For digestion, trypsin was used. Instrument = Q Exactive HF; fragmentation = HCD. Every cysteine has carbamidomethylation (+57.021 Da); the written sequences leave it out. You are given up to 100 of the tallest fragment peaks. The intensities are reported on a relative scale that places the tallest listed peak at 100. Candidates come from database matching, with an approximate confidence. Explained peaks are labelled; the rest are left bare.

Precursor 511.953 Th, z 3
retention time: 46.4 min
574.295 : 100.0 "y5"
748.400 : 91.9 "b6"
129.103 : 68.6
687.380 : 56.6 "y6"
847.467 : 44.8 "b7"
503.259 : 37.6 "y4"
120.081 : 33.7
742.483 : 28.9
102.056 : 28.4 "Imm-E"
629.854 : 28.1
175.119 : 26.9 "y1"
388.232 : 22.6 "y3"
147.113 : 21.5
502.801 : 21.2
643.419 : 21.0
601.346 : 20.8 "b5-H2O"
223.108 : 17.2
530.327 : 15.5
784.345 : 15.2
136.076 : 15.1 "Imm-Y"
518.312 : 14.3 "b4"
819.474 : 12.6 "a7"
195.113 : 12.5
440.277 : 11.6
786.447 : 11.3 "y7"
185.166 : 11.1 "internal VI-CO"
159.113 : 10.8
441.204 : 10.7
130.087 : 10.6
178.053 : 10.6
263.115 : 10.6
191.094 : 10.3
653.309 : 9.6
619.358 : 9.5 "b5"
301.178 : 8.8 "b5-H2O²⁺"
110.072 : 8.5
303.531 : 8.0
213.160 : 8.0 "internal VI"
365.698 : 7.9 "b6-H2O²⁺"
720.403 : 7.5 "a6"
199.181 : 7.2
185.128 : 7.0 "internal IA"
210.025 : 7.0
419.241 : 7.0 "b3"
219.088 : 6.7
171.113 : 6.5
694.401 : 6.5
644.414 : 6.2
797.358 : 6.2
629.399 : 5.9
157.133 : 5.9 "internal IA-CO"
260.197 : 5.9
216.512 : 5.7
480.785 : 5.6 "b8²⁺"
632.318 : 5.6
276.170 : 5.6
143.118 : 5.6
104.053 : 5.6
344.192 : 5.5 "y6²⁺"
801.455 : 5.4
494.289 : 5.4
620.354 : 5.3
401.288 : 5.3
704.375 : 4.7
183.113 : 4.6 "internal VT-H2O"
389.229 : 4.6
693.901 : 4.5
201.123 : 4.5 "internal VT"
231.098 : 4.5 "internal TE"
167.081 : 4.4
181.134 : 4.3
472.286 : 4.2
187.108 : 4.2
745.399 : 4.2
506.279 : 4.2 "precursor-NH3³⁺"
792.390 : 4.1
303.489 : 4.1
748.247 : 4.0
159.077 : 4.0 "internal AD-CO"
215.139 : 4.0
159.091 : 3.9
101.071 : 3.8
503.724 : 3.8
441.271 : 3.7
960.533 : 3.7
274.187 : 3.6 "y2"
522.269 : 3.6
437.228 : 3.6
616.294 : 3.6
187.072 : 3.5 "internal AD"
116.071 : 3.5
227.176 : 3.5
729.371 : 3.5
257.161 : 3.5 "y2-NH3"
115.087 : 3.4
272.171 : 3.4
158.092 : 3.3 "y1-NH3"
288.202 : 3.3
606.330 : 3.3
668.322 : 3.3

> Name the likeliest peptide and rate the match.
1. RVYVTEVIADNVR (almost certain, 99%)

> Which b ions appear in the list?
b3, b4, b5, b6, b7 and b8.

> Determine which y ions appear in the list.
y1, y2, y3, y4, y5, y6 and y7.